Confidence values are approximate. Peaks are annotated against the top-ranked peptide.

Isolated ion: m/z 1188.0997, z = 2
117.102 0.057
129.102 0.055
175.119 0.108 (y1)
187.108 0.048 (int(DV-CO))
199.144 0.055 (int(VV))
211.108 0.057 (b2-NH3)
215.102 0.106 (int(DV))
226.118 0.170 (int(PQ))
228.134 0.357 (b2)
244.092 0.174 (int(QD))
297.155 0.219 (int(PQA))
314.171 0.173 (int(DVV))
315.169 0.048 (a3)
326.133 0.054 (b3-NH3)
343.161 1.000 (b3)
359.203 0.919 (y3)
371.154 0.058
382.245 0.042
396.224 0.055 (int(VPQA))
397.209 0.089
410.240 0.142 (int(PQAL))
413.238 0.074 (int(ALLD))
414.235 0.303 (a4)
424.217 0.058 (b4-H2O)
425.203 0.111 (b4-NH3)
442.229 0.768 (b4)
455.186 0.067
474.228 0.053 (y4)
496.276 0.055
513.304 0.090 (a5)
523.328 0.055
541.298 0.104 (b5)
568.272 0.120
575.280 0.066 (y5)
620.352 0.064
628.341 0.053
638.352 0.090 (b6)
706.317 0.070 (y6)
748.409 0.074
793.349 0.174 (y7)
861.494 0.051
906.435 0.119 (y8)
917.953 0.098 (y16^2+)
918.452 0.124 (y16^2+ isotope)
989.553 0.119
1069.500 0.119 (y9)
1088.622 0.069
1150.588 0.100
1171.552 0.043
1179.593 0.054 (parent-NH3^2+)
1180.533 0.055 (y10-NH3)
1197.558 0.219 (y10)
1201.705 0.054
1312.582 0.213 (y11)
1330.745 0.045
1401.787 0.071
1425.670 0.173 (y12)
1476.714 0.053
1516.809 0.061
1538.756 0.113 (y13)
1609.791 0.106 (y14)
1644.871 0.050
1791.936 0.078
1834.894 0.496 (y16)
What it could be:
- VQDVVPQALLDQYLSMTDPSR - 99%
Modified residues: none
Formula: C103H167N27O35S
Calculated mass: 2374.1839 Da
Precursor mass error: +0.4 ppm
Bond coverage: 18 of 20
Organism: Mus musculus

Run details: Organism of origin: Mus musculus. Digestion: trypsin. How were the spectra acquired? On Orbitrap Exploris 480, using HCD.